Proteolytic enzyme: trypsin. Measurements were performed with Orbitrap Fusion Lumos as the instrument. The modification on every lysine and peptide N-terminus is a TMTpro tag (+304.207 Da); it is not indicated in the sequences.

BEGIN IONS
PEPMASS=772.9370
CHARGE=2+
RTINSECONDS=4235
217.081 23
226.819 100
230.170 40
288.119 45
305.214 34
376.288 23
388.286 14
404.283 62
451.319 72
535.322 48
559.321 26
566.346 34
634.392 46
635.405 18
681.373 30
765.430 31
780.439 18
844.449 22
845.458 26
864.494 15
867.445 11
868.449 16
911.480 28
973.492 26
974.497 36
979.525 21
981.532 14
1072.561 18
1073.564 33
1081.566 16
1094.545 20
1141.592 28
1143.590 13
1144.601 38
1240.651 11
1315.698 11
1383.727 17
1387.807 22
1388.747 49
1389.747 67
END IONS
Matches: {"VMVMVDDK": 0.99}
Elemental formula: C55[13C]14H119N11[15N]4O19S2
Theoretical neutral mass: 1543.8599 Da
Explained intensity: 42%
Bonds covered: 7 of 7
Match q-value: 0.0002
Stretches of unproven order: none
Labelled peaks:
305.214: tag ion
376.288: a1
404.283: b1
451.319: y1
535.322: b2
566.346: y2
634.392: b3
681.373: y3
765.430: b4
780.439: y4
864.494: b5
911.480: y5
979.525: b6
1094.545: b7
1141.592: y7